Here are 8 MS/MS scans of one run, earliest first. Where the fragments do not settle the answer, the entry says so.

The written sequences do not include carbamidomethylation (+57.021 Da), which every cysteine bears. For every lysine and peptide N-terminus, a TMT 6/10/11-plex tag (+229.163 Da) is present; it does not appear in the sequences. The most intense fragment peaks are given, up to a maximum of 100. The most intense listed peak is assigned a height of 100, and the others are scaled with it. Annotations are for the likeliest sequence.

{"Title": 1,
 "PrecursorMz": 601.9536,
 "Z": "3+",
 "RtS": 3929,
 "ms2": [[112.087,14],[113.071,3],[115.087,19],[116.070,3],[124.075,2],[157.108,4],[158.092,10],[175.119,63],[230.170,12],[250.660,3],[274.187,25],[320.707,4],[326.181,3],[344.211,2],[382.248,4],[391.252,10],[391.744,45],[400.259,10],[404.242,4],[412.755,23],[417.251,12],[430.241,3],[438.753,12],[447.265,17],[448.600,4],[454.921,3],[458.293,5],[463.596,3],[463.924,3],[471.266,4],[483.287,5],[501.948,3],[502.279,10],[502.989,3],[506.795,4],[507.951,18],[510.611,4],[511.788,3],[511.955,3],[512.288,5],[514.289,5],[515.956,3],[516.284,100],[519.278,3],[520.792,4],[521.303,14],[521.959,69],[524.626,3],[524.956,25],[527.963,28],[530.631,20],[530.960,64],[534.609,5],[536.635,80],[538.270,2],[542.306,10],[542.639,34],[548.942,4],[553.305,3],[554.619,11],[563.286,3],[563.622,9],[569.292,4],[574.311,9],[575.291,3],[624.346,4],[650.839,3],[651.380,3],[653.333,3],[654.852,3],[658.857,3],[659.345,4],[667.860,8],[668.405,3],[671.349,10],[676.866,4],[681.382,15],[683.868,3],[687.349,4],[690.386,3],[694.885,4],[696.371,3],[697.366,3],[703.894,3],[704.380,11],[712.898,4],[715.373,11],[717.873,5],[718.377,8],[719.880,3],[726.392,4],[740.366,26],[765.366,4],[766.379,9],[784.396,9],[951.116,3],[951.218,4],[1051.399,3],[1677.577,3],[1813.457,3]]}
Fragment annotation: y1 at 175.12, y2 at 274.19, b2 at 344.21, b3²⁺ at 250.66, b5 at 668.41, b6²⁺ at 412.76, y1-H2O at 157.11, y1-NH3 at 158.09, y7-H3PO4 at 715.37, b3-NH3 at 483.29, b5-NH3 at 651.38, b6-NH3²⁺ at 404.24, b7-H3PO4²⁺ at 447.27, b8-H3PO4²⁺ at 511.79, b13-H3PO4²⁺ at 766.38, precursor-H3PO4³⁺ at 569.29, imm R-NH3 at 112.09, whole tag at 230.17
Call: GGRPARS[Phospho]EAATS[Phospho]VR (moderate, 75%) or GGRPARS[Phospho]EAAT[Phospho]SVR (very weak, 25%)
Positional isomers that this scan does not fully resolve.

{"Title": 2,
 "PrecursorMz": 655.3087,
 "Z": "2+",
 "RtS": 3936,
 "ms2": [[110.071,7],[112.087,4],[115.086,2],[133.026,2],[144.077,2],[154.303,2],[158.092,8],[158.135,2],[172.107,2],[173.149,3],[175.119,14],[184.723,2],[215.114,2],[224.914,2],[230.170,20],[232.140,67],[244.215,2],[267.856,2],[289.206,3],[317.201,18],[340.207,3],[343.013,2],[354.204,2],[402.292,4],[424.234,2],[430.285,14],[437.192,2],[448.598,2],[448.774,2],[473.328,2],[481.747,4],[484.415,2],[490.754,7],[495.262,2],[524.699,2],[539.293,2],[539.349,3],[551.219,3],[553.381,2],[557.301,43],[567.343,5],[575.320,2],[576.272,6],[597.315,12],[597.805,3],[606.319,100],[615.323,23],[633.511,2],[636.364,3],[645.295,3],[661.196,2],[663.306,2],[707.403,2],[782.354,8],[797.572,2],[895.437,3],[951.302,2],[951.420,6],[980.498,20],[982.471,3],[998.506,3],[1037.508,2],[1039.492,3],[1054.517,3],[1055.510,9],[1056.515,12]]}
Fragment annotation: y1 at 175.12, y2 at 232.14, y6 at 576.27, b1 at 317.20, b2 at 430.29, b3 at 567.34, y1-NH3 at 158.09, y2-NH3 at 215.11, y7-H3PO4 at 645.30, y8-H3PO4 at 782.35, y9-H3PO4 at 895.44, b4-H3PO4 at 636.36, b5-H3PO4 at 707.40, b5-H3PO4²⁺ at 354.20, b8-H3PO4 at 980.50, b8-H3PO4²⁺ at 490.75, a1 at 289.21, a2 at 402.29, a3 at 539.35, precursor-H3PO4²⁺ at 606.32, imm H at 110.07, imm R-NH3 at 112.09, whole tag at 230.17
Call: SLHS[Phospho]AGTDGR (very strong, 99%)

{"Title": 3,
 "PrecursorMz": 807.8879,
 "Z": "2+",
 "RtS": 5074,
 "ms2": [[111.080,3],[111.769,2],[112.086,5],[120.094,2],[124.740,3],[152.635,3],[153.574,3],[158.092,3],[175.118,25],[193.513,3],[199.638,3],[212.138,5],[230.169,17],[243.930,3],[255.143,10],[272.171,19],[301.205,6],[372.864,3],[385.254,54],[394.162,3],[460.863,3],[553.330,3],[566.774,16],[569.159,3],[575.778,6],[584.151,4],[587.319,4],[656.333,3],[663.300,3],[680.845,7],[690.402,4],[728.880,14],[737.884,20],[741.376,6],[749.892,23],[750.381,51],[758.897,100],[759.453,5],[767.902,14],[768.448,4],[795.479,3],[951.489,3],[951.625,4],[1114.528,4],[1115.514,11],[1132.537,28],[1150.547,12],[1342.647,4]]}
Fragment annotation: y1 at 175.12, y2 at 272.17, y3 at 385.25, y5 at 587.32, b1 at 301.21, y1-NH3 at 158.09, y2-NH3 at 255.14, y6-H3PO4 at 656.33, b9-H3PO4 at 1132.54, b9-H3PO4²⁺ at 566.77, b10-H2O²⁺ at 663.30, precursor-H3PO4²⁺ at 758.90, imm R-NH3 at 112.09, whole tag at 230.17
Call: ATSSRES[Phospho]SDLPR (weak, 60%) or ATSSRESS[Phospho]DLPR (very weak, 10%) or ATSS[Phospho]RESSDLPR (very weak, 10%) or ATS[Phospho]SRESSDLPR (very weak, 10%)
Positional isomers that this scan does not fully resolve.

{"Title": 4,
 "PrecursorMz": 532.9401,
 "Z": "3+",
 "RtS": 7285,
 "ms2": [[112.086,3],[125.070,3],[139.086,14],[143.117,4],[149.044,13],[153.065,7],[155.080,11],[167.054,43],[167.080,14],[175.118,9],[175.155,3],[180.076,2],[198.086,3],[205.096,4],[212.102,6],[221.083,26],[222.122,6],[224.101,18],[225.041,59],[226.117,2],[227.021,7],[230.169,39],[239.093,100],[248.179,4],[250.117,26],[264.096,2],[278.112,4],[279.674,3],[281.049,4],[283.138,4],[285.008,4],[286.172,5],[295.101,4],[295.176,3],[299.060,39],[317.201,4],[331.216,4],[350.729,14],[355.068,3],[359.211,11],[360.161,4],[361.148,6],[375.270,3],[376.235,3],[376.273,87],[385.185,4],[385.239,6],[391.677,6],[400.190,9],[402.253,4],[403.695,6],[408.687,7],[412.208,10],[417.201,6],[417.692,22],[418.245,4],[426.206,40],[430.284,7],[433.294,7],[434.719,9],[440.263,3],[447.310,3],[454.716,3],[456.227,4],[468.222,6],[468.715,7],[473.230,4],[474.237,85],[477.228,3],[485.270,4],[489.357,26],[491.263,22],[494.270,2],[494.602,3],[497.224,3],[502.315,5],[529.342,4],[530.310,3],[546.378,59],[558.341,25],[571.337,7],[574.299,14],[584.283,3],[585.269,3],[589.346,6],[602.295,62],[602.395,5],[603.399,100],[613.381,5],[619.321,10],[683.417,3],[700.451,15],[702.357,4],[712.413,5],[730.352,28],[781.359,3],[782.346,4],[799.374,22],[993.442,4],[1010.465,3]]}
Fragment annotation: y1 at 376.27, y2 at 489.36, y3 at 546.38, y4 at 603.40, y5 at 700.45, y5²⁺ at 350.73, b1 at 359.21, b2 at 474.24, b3 at 602.30, b4 at 730.35, y6-H3PO4²⁺ at 385.24, b2-H2O at 456.23, b3-H2O at 584.28, b3-NH3 at 585.27, b5-H3PO4 at 799.37, b8-H3PO4 at 1010.47, a1 at 331.22, a3 at 574.30, a4 at 702.36, internal PG at 155.08, internal PGG at 212.10, whole tag at 230.17
Call: EDQQS[Phospho]PGGLK (very strong, 99%)

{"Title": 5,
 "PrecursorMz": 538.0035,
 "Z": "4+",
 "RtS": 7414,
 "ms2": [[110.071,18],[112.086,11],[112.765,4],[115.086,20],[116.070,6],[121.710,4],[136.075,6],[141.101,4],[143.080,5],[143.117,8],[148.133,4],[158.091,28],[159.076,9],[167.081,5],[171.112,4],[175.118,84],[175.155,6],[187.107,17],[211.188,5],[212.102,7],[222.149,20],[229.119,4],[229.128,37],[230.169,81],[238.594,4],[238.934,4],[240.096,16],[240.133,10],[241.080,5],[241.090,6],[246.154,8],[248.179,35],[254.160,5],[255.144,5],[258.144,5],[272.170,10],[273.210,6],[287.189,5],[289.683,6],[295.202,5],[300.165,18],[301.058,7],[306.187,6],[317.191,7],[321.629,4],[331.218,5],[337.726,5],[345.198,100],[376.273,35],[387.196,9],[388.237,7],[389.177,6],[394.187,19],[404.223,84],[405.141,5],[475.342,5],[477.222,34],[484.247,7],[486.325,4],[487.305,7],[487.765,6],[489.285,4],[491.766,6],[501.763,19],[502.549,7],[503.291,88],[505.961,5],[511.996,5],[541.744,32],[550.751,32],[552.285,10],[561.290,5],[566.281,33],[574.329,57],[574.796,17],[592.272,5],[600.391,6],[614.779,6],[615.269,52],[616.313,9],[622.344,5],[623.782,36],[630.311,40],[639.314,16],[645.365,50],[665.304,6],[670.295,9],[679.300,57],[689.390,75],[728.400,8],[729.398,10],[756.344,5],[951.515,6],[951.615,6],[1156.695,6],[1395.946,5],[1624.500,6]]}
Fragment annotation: y1 at 175.12, y2 at 246.15, y3 at 317.19, y4 at 404.22, y5 at 503.29, y6 at 574.33, y7 at 645.37, b1 at 287.19, b2²⁺ at 222.15, b4²⁺ at 394.19, b7²⁺ at 550.75, b8²⁺ at 615.27, b9²⁺ at 679.30, y1-NH3 at 158.09, y2-NH3 at 229.13, y3-NH3 at 300.17, y4-NH3 at 387.20, y8-CH4SO at 728.40, b4-H3PO4 at 689.39, b4-H3PO4²⁺ at 345.20, b6-H2O²⁺ at 477.22, b7-H3PO4²⁺ at 501.76, b7-H2O²⁺ at 541.74, b8-H3PO4²⁺ at 566.28, b9-H3PO4²⁺ at 630.31, b9-H2O²⁺ at 670.30, internal AA-CO at 115.09, internal AA at 143.08, internal AV-CO at 143.12, internal SA at 159.08, internal AV at 171.11, internal VS at 187.11, internal AVS-H2O at 240.13, internal AVS at 258.14, internal EQM[Oxidation] at 405.14, imm R-NH3 at 112.09, imm Y at 136.08, whole tag at 230.17
Call: GRYT[Phospho]PSEEQM[Oxidation]AAVSAAR (very strong, 99%)

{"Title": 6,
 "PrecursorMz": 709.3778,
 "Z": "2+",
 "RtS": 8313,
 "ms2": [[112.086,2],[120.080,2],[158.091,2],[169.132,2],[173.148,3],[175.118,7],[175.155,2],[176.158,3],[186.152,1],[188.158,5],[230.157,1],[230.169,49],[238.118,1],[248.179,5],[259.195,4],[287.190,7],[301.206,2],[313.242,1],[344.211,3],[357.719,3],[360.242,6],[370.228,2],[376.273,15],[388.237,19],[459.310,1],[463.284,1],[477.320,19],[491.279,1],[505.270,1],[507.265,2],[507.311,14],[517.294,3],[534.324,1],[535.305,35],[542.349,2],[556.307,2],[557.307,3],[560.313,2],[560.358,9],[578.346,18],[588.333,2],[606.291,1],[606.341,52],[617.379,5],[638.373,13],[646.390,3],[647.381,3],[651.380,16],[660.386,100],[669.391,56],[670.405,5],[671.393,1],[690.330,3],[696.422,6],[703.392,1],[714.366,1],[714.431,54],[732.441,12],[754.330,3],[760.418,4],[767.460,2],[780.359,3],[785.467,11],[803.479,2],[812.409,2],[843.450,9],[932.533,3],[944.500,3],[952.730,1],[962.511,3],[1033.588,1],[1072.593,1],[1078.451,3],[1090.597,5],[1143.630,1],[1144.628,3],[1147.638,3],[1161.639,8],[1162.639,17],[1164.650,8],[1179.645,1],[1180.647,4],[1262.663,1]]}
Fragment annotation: y1 at 376.27, y2 at 477.32, y5 at 812.41, b1 at 287.19, b2 at 388.24, b3 at 535.31, b4 at 606.34, b5 at 703.39, b6 at 760.42, y2-H2O at 459.31, y3-H3PO4 at 560.36, y4-H3PO4 at 617.38, y5-H3PO4 at 714.43, y5-H3PO4²⁺ at 357.72, y6-H3PO4 at 785.47, y7-H3PO4 at 932.53, y8-H3PO4 at 1033.59, b2-H2O at 370.23, b3-H2O at 517.29, b4-H2O at 588.33, b7-H3PO4 at 843.45, b8-H3PO4 at 944.50, a1 at 259.20, a2 at 360.24, a3 at 507.31, a4 at 578.35, precursor-H3PO4²⁺ at 660.39, imm F at 120.08, whole tag at 230.17
Call: GTFAPGT[Phospho]TK (very strong, 99%)

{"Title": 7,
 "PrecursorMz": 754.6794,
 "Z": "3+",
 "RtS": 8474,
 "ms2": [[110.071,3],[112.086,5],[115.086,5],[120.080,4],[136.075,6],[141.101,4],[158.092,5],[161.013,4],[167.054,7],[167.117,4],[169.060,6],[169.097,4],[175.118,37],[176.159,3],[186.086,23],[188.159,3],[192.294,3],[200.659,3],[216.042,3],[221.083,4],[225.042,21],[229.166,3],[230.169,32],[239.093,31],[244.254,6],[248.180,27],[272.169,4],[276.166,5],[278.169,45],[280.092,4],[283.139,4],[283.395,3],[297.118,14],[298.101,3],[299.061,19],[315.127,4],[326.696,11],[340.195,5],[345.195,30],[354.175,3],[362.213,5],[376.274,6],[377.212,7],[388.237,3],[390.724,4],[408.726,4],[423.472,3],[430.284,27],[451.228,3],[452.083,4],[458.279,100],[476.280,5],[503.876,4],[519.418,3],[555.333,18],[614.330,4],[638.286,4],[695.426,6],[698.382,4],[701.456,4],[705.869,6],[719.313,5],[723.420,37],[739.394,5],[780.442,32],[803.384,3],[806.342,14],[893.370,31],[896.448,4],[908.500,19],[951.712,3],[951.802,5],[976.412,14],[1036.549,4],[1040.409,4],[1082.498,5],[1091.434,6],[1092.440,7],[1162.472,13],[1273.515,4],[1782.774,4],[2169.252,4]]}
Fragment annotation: y1 at 175.12, y2 at 276.17, y3 at 377.21, y4 at 476.28, y5 at 719.31, y6 at 806.34, y7 at 893.37, y8 at 1040.41, b1 at 345.20, b2 at 458.28, b3 at 555.33, b5 at 723.42, b6 at 780.44, b7 at 908.50, b8 at 1036.55, y1-NH3 at 158.09, y8-CH4SO at 976.41, y9-CH4SO at 1091.43, y10-CH4SO at 1162.47, a2 at 430.28, a5 at 695.43, internal PA-CO at 141.10, internal PA at 169.10, internal GQ at 186.09, internal QAD at 315.13, internal PAGQ at 354.18, internal PPAGQ at 451.23, imm R-NH3 at 112.09, imm Y at 136.08, imm Y(ph) at 216.04, whole tag at 230.17, y9-CH4SO+i at 1092.44
Call: DLPPAGQQADM[Oxidation]SSY[Phospho]VTTR (very strong, 98%)

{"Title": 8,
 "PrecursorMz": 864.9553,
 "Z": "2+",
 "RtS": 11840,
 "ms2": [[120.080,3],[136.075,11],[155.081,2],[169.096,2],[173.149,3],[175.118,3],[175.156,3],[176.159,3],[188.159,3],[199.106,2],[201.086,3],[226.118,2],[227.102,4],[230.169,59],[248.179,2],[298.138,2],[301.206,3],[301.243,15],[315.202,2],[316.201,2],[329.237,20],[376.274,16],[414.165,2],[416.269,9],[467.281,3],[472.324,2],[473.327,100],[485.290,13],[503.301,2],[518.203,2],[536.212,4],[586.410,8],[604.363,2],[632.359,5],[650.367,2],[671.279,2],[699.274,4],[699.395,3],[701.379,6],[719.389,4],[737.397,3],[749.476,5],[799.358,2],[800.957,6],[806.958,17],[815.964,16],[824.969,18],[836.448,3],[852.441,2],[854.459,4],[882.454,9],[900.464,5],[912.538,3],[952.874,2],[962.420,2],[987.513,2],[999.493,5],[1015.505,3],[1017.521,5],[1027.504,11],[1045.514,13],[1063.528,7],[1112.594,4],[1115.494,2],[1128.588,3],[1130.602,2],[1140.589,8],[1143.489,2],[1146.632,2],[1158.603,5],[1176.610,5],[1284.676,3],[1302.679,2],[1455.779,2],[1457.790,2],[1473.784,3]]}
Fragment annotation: y1 at 376.27, y2 at 473.33, y3 at 586.41, y4 at 749.48, y5 at 912.54, y7 at 1146.63, b1 at 329.24, b2 at 416.27, b7 at 1143.49, y9-H3PO4 at 1302.68, b3-H3PO4 at 485.29, b4-H3PO4 at 632.36, b5-H3PO4 at 719.39, b5-H2O at 799.36, b6-H3PO4 at 882.45, b6-H2O at 962.42, b7-H3PO4 at 1045.51, b8-H3PO4 at 1158.60, a1 at 301.24, a7 at 1115.49, precursor-H3PO4²⁺ at 815.96, internal SYY at 414.17, imm F at 120.08, imm Y at 136.08, whole tag at 230.17
Call: VSS[Phospho]FSYYIPK (weak, 55%) or VSSFS[Phospho]YYIPK (weak, 45%)
Positional isomers that this scan does not fully resolve.

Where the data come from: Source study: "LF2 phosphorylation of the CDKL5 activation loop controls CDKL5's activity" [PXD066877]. This one is from Chlamydomonas reinhardtii. Digestion was done with trypsin. The experiment used HCD for fragmentation.